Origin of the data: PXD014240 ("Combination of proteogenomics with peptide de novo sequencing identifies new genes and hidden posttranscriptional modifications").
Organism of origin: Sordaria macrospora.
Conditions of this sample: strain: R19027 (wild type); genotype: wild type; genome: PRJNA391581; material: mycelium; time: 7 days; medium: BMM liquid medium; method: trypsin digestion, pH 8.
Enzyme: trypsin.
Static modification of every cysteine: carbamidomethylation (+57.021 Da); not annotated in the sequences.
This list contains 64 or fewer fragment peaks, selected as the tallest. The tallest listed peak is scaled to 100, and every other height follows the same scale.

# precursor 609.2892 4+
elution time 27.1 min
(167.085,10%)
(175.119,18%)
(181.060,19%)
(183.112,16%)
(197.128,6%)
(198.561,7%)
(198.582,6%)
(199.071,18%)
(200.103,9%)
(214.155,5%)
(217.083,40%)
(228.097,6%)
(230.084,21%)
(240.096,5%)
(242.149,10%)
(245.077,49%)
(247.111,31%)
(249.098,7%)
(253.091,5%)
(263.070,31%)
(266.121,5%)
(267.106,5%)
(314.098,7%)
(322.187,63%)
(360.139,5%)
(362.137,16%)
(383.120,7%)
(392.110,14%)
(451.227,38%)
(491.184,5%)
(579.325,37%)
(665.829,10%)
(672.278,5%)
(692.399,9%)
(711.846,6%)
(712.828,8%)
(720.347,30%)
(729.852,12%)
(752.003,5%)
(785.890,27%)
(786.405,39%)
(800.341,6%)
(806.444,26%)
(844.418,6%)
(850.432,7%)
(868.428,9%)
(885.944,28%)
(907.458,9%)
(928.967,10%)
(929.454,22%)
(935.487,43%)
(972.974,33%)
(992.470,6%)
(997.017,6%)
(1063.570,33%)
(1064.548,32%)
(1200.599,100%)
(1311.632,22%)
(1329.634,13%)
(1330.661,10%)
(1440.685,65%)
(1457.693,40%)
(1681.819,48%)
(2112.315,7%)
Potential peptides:
- VM[Oxidation]DESSAQIQEHQENLKEFR: confident, 99%
PTMs: oxidation on M2; Chemical formula: C101H160N30O38S; Calculated monoisotopic mass: 2433.1231 Da; Mass error: +1.9 ppm; Matched intensity: 71%; Bonds covered: 16 of 19; Protein: Structural maintenance of chromosomes protein (SMACR_04013, A0A8S8ZMK8); Position in protein: 270-289; Neutral mass: 2433.128 Da
Peak assignments: 175.119 (y1), 183.112 (b2-CH4SO), 199.071 (internal ES-H2O), 200.103 (internal AQ), 214.155 (internal QI-CO), 217.083 (internal ES), 242.149 (internal QI), 245.077 (internal DE), 247.111 (b2), 249.098 (internal EH-H2O), 263.070 (internal M[Oxidation]D), 267.106 (internal EH), 322.187 (y2), 362.137 (b3), 392.110 (internal M[Oxidation]DE), 451.227 (y3), 491.184 (b4), 579.325 (y4), 672.278 (b7-CH4SO), 692.399 (y5), 720.347 (y11-H2O^2), 785.890 (y12^2), 800.341 (b8-CH4SO), 806.444 (y6), 928.967 (y15^2), 935.487 (y7), 992.470 (b17^2), 1063.570 (y8), 1200.599 (y9), 1311.632 (y10-H2O), 1329.634 (y10), 1440.685 (y11-NH3), 1457.693 (y11), 1681.819 (y13-NH3)